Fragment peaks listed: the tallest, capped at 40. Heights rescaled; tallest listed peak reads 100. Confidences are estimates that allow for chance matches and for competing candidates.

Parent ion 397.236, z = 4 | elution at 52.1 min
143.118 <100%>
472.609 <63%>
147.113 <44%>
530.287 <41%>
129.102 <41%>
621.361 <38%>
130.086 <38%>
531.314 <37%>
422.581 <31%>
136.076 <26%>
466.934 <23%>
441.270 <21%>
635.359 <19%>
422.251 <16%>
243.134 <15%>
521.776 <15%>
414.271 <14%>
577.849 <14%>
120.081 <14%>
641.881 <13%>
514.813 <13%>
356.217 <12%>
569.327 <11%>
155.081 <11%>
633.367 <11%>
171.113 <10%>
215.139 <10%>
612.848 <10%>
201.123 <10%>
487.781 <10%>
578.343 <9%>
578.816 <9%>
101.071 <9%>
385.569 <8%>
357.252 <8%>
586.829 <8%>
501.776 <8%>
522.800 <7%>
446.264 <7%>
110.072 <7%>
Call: GIVRAIRDYQGPLK, highly likely, 90%
PTMs: none; Elemental formula: C71H120N22O19; Calculated mass: 1584.9100 Da; Intensity explained: 49%; Backbone bonds with an ion: 6 of 13; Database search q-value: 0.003; Protein: ATP-citrate synthase (Acly, Q91V92); Protein positions: 356-369; Species: Mus musculus
Ions assigned: y1 +K (147.113), y3 +PL (357.252), y4 +G (414.271), y12^3+ (472.609), b2 +GI (171.113), b8^2+ (441.270), b9^2+ +Y (522.800), b10^2+ +Q (586.829), y1-H2O (129.102), y1-NH3 (130.086), a2 (143.118), GP internal (155.081), imm Q (101.071), imm Y (136.076)

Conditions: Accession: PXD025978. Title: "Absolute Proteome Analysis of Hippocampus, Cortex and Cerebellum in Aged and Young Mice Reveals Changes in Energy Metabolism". Organism of origin: Mus musculus. Recorded for this sample: strain: C57BL/10J; extract: SDS lysate, MED FASP LysC and trypsin digest. Proteolysis was carried out with trypsin. The instrument was Q Exactive HF, and the fragmentation method was HCD.